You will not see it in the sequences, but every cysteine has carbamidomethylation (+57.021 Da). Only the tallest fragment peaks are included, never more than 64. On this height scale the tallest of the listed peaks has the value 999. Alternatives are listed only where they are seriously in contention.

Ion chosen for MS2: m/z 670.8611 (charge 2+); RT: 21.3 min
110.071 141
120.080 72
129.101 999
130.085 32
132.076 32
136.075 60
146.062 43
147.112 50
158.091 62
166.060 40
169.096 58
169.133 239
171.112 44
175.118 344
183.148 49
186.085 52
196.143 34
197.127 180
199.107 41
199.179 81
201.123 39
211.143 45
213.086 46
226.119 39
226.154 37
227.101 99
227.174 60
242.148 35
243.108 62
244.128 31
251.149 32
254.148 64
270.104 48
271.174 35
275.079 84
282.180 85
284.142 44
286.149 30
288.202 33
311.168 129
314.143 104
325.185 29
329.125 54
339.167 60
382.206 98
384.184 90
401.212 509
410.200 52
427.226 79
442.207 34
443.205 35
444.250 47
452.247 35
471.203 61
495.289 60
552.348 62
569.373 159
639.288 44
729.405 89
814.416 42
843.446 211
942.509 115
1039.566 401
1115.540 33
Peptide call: (ac)-MKPVNCPALLR [70%] or MK(ac)PVNCPALLR [30%]
Peak labels for the leading candidate: 146.062 -> a1 | 158.091 -> y1-NH3 | 175.118 -> y1 | 271.174 -> y2-NH3 | 282.180 -> int PAL | 284.142 -> b2-H2O | 288.202 -> y2 | 311.168 -> int PVN | 329.125 -> int CPA | 442.207 -> int CPAL | 471.203 -> int PVNC | 552.348 -> y5-NH3 | 569.373 -> y5 | 639.288 -> int PVNCPA | 729.405 -> y6 | 843.446 -> y7 | 942.509 -> y8 | 1039.566 -> y9

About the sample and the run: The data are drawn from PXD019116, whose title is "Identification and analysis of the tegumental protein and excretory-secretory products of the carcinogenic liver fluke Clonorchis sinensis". The study covers Rattus norvegicus and Clonorchis sinensis. Conditions of this sample: time: adult stage. The digesting enzyme was trypsin. Spectra were acquired on LTQ Orbitrap Elite.